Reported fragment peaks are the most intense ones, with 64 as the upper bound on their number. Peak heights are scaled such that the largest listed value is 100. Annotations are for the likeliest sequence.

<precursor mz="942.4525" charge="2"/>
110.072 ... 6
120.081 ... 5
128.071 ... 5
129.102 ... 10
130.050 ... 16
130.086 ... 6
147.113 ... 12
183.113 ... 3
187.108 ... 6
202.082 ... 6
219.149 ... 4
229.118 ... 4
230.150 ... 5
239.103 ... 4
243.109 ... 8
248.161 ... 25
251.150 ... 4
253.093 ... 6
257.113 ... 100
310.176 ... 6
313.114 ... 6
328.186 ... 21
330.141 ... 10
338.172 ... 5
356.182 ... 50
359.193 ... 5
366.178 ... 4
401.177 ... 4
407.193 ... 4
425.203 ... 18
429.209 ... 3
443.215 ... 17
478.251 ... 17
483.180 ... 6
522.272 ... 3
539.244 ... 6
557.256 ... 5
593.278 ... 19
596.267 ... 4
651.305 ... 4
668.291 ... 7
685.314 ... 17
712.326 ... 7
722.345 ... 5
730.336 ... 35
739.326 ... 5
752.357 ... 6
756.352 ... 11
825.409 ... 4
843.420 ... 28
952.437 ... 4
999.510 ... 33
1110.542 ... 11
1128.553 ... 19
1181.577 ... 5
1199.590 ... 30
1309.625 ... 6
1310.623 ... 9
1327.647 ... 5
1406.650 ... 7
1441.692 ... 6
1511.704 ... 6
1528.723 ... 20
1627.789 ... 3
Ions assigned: 147.113 = y1 +K; 248.161 = y2 +T; 478.251 = y4 +TE; 593.278 = y5 +D; 730.336 = y6 +H; 843.420 = y7 +L; 999.510 = y9 +GV; 1128.553 = y10 +E; 1199.590 = y11 +A; 1327.647 = y12 +Q; 1441.692 = y13 +N; 1528.723 = y14 +S; 1627.789 = y15 +V; 128.071 = b1 +[Formyl]-V; 257.113 = b2 +E; 356.182 = b3 +V; 443.215 = b4 +S; 557.256 = b5 +N; 685.314 = b6 +Q; 756.352 = b7 +A; 1406.650 = b13; 129.102 = y1-H2O; 130.086 = y1-NH3; 230.150 = y2-H2O; 359.193 = y3-H2O; 712.326 = y6-H2O; 825.409 = y7-H2O; 1110.542 = y10-H2O; 1181.577 = y11-H2O; 1310.623 = y12-NH3; 1511.704 = y14-NH3; 239.103 = b2-H2O; 338.172 = b3-H2O; 425.203 = b4-H2O; 539.244 = b5-H2O; 668.291 = b6-NH3; 739.326 = b7-NH3; 229.118 = a2; 328.186 = a3; 187.108 = internal-VS; 202.082 = internal-SN; 243.109 = internal-NQ; 251.150 = internal-LH; 253.093 = internal-HD; 330.141 = internal-SNQ; 366.178 = internal-LHD; 401.177 = internal-SNQA; 429.209 = internal-VSNQ; 483.180 = internal-HDTE; 110.072 = imm H
Possible identities: {"[Formyl]-VEVSNQAEGVLHDTETK": "85%"}
Mods: formylation on the N-terminus
Precursor mass error: -0.2 ppm
Residues whose order the peaks leave open: G9-V10, T14-E15

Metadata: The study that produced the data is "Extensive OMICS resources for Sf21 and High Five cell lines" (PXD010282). Species in the dataset: Spodoptera frugiperda and Trichoplusia ni. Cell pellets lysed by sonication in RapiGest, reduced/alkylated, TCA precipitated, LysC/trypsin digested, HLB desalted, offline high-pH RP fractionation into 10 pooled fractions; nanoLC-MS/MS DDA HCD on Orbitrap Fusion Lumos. The sample was digested using trypsin. Multiply charged fragments may be listed at their singly charged m/z, since the data were charge-deconvoluted.